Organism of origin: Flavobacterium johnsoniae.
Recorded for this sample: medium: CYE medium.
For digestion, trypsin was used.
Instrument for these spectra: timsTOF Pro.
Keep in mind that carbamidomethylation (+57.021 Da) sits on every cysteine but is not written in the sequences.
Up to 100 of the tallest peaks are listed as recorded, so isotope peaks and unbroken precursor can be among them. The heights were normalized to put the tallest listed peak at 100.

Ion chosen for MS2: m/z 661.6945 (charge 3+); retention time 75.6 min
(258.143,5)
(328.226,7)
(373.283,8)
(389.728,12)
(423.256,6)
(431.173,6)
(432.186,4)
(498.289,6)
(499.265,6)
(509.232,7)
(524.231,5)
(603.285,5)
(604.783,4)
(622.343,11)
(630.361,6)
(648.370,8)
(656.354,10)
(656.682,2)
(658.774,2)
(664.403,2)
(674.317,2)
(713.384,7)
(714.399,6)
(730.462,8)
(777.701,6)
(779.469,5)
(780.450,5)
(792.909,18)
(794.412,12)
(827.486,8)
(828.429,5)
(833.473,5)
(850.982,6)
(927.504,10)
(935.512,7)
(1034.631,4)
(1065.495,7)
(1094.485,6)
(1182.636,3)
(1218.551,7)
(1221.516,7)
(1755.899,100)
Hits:
* LLTAEEYEKEIQLYLK (90%)
Elemental formula: C92H147N19O29
Precursor mass error: +0.2 ppm
Matched intensity: 14%
Backbone bonds with an ion: 6 of 15
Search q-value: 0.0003
Protein: Lycopene beta and epsilon cyclase (Fjoh_0926, A5FLG7)
Explained peaks: 423.26 (y3), 664.40 (y5), 1034.63 (y8), 792.91 (y12(2+)), 828.43 (y13(2+)), 935.51 (y15(2+)), 328.23 (b3)